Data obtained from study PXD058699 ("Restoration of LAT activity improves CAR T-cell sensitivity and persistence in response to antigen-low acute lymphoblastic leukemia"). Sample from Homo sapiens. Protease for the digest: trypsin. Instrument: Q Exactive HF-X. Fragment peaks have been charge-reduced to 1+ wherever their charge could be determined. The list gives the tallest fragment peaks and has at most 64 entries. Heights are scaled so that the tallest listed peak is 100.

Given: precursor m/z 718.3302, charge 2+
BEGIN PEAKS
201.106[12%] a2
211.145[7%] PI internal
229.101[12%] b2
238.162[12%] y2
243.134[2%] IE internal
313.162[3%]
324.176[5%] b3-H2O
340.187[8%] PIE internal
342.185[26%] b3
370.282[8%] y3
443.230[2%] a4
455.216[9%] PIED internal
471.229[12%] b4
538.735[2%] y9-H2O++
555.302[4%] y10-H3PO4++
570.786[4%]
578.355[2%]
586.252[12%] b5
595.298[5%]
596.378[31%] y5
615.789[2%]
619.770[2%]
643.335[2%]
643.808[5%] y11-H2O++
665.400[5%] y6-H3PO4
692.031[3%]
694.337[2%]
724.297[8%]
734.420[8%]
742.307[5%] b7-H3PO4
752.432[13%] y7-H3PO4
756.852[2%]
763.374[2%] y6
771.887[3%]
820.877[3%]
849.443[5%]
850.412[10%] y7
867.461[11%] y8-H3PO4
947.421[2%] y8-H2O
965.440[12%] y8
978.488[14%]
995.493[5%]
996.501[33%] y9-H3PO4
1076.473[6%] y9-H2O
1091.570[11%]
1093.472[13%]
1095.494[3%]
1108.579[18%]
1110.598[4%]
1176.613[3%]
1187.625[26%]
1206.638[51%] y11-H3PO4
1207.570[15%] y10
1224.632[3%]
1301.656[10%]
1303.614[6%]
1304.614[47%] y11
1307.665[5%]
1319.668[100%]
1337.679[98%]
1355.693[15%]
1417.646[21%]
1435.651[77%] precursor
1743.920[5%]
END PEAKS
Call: MPIEDSS(ph)PEK(+4)GR(+6)
Confidence in the match: near certain
Modified residues: phosphorylation on S7, a SILAC label on K10 and a heavy SILAC label on R12; Backbone bonds with an ion: 9 of 11; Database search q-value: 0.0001; From protein: Nuclear receptor corepressor 1 (NCOR1, O75376); Species: Homo sapiens; Neutral mass: 1434.646 Da; Order taken from the database: P8-E9, G11-R12